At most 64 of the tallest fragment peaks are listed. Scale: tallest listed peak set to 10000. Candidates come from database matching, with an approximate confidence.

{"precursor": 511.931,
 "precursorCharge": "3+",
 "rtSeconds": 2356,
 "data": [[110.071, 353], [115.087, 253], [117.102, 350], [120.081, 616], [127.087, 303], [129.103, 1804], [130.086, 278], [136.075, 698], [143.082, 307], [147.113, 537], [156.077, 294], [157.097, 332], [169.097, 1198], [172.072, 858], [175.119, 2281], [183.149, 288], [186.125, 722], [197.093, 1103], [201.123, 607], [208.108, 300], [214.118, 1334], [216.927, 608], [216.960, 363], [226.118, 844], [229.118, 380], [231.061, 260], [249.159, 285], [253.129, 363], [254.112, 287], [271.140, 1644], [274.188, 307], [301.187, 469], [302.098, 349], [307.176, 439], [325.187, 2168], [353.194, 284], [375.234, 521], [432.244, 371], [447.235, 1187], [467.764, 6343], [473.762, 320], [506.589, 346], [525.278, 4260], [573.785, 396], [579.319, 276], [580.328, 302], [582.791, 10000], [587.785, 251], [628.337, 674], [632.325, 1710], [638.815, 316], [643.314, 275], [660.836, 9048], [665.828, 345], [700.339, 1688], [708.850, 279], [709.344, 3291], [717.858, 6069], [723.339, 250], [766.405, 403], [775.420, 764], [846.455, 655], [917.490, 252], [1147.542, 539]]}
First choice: VNGVDDAANFRTVR
Posterior probability: 99%
PTMs: none
Chemical formula: C64H104N22O22
Matched intensity: 77%
Protein: Unconventional myosin-Ib (Myo1b, P46735)
Organism: Mus musculus
Order taken from the database: A8-R11
Fragment matches:
- 115.087: internal AA-CO
- 120.081: F immonium
- 129.103: internal GV-CO
- 143.082: internal AA
- 157.097: internal GV
- 172.072: internal NG
- 175.119: y(1)
- 186.125: a(2)
- 197.093: b(2)-NH3
- 201.123: internal TV
- 214.118: b(2)
- 231.061: internal DD
- 253.129: b(3)-H2O
- 254.112: b(3)-NH3
- 271.140: b(3)
- 274.188: y(2)
- 302.098: internal DDA
- 375.234: y(3)
- 432.244: y(7)^2
- 467.764: y(8)^2
- 525.278: y(9)^2
- 573.785: y(10)-H2O^2
- 582.791: y(10)^2
- 632.325: y(11)^2
- 660.836: y(12)^2
- 708.850: y(13)-H2O^2
- 709.344: y(13)-NH3^2
- 717.858: y(13)^2
- 775.420: y(6)-NH3
- 846.455: y(7)-NH3
- 917.490: y(8)-NH3
- 1147.542: y(10)-NH3

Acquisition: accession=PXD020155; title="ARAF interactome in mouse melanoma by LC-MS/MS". Sample species: Mus musculus. Sample details: strain: NRAS-mutated mouse melanoma cells; material: cultured melanoma cells; medium: HAM F-12 with 10% fetal bovine serum; extract: anti-ARAF immunoprecipitation, on-bead tryptic digest. Enzymatic digestion was performed using trypsin. For these measurements the instrument was Q Exactive HF-X and fragmentation was done by HCD.